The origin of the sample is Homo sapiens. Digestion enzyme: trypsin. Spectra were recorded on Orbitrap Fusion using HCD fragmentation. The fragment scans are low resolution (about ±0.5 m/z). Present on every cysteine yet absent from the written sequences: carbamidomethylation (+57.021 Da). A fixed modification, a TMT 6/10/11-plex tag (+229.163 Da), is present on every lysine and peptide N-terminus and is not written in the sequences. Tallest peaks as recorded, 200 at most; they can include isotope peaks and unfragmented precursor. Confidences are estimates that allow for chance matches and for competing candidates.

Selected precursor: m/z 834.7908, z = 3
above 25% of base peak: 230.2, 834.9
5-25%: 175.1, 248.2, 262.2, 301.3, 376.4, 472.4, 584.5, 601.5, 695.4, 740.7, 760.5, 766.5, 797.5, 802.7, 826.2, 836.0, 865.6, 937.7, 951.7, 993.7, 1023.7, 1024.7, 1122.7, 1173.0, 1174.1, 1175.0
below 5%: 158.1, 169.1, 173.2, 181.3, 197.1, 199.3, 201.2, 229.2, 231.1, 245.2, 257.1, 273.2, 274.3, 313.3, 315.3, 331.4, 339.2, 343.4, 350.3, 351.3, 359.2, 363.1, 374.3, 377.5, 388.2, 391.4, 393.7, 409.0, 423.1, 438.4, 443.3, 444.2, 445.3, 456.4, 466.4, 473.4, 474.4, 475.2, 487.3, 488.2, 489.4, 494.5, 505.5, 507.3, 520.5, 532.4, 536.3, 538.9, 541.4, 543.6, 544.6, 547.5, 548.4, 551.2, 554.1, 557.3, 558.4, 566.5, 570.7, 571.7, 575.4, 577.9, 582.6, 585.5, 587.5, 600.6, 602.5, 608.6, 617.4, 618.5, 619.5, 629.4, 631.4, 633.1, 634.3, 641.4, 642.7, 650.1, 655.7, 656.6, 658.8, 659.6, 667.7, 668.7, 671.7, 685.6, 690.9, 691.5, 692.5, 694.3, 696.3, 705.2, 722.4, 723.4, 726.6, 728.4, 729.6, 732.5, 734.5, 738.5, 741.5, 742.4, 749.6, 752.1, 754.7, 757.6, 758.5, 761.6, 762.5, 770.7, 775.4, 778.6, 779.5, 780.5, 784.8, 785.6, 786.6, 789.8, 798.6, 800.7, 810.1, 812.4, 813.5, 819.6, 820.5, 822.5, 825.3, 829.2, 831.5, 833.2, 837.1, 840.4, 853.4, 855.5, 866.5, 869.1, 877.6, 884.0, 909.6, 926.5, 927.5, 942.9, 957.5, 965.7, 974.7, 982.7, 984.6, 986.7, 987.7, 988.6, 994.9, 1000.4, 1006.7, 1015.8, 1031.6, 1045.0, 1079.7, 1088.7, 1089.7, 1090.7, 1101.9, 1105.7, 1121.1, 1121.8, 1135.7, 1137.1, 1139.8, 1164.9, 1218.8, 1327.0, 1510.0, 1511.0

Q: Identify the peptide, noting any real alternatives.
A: ASGSYAVQEKPEPVPLESR
Match probability: 99%

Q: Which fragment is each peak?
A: y1 at 175.1; y2 at 262.2; y3 at 391.4; y5 at 601.5; y7 at 797.5; y8 at 926.5; y9 at 1023.7; y11 at 1510.0; y12++ at 819.6; y13++ at 869.1; y18++ at 1101.9; b1 at 301.3; b2 at 388.2; b3 at 445.3; b4 at 532.4; b5 at 695.4; b6 at 766.5; b7 at 865.6; b8 at 993.7; b9 at 1122.7; b10++ at 740.7; b14++ at 951.7; b15++ at 1000.4; b18++ at 1164.9; y2-NH3 at 245.2; a1 at 273.2; precursor-H2O+++ at 829.2; y5 iso1 at 602.5; b5 iso1 at 696.3; y7 iso1 at 798.6; b7 iso1 at 866.5; y9 iso1 at 1024.7

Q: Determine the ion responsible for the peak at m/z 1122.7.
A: The ion observed at m/z 1122.7 is b9. It represents the first 9 residues (ASGSYAVQE), charge 1+.

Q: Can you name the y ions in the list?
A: y1, y2, y3, y5, y7, y8, y9, y11, y12, y13 and y18.

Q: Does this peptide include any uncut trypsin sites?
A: The peptide contains none.

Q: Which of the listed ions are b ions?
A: b1, b2, b3, b4, b5, b6, b7, b8, b9, b10, b14, b15 and b18.